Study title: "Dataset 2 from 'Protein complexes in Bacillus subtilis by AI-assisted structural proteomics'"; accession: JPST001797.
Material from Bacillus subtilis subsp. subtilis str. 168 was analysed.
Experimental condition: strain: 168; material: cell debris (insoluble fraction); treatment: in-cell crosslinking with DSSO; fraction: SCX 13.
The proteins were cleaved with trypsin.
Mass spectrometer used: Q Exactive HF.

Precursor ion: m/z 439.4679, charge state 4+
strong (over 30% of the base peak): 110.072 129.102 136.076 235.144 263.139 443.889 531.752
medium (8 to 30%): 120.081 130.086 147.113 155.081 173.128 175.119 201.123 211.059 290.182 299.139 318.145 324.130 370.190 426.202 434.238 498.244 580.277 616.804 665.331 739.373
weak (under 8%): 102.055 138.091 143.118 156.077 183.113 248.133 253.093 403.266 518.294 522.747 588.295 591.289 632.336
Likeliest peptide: VYYPGLADHPGAETHK (90%)
Monoisotopic mass: 1753.8424 Da
Bonds covered: 7 of 15
Protein: Cystathionine beta-lyase MetC (metC, O31632)
Residues: 277-292
Precursor neutral mass: 1753.842 Da
Matched peaks:
m/z 147.113: y1
m/z 739.373: y7
m/z 370.190: y7^2+
m/z 531.752: y10^2+
m/z 588.295: y11^2+
m/z 616.804: y12^2+
m/z 665.331: y13^2+
m/z 443.889: y13^3+
m/z 498.244: y14^3+
m/z 263.139: b2
m/z 426.202: b3
m/z 580.277: b5
m/z 129.102: y1-18
m/z 130.086: y1-17
m/z 522.747: y10-18^2+
m/z 235.144: a2
m/z 155.081: int PG
m/z 253.093: int DH
m/z 318.145: int YPG
m/z 324.130: int ADH
m/z 591.289: int PGLADH
m/z 102.055: immonium E
m/z 110.072: immonium H
m/z 136.076: immonium Y